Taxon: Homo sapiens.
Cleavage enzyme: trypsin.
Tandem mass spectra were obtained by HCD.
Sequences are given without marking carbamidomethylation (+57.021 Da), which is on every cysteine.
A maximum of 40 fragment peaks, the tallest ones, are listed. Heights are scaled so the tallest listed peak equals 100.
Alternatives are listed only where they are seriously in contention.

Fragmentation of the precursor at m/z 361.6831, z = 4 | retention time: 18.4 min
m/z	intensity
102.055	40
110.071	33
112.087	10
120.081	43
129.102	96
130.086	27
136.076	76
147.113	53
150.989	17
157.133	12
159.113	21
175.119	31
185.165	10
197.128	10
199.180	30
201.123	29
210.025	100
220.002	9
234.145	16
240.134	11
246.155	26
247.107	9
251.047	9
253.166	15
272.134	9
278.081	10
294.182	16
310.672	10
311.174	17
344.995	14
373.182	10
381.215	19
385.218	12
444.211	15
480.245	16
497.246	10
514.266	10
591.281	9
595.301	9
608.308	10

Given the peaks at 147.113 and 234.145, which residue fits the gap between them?
For a gap of 87.032, the match is serine (S), with residue mass 87.032.

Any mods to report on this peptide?
No, none.

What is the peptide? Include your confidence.
LRDEEYEKFSK - 99%

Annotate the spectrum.
102.06 E immonium | 112.09 R-NH3 immonium | 120.08 F immonium | 129.10 y1-H2O | 130.09 y1-NH3 | 136.08 Y immonium | 147.11 y1 | 234.15 y2 | 246.16 y4-H2O 2+ | 253.17 b2-NH3 | 310.67 y5-H2O 2+ | 381.22 y3 | 385.22 b3 | 444.21 y10 3+ | 514.27 b4

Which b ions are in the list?
b3 and b4.

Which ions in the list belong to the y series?
y1, y2, y3 and y10.